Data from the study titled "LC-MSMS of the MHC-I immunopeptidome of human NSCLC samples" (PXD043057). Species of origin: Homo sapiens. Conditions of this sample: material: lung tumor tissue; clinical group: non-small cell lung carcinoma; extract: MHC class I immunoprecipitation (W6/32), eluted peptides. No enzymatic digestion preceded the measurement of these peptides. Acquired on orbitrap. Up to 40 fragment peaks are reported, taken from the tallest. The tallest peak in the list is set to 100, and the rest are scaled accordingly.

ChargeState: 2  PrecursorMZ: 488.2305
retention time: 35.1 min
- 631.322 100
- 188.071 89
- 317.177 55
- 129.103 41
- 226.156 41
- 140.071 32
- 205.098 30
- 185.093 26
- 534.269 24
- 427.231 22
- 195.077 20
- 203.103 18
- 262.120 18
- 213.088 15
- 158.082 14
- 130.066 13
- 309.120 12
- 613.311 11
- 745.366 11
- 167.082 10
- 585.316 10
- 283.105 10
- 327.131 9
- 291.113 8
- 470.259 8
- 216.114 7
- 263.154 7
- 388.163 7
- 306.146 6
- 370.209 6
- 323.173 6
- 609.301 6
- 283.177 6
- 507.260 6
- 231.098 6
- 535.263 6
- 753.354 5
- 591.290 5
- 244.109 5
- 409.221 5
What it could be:
1. ETNPKGSGW 99%
Mods: none
Precursor mass error: +0.7 ppm
Explained intensity: 41%
Bonds covered: 5 of 8
Taxon: Homo sapiens
Observed mass: 974.446 Da
Residues the ladder does not order: E1-T2, K5-S7
Fragment assignments: 205.098: y1, 262.120: y2, 534.269: y5, 631.322: y6, 745.366: y7, 231.098: b2, 244.109: y2-H2O, 388.163: y4-H2O, 613.311: y6-H2O, 213.088: b2-H2O, 327.131: b3-H2O, 609.301: b6-H2O, 753.354: b8-H2O, 203.103: a2, 283.177: PKG internal, 370.209: PKGS internal, 427.231: PKGSG internal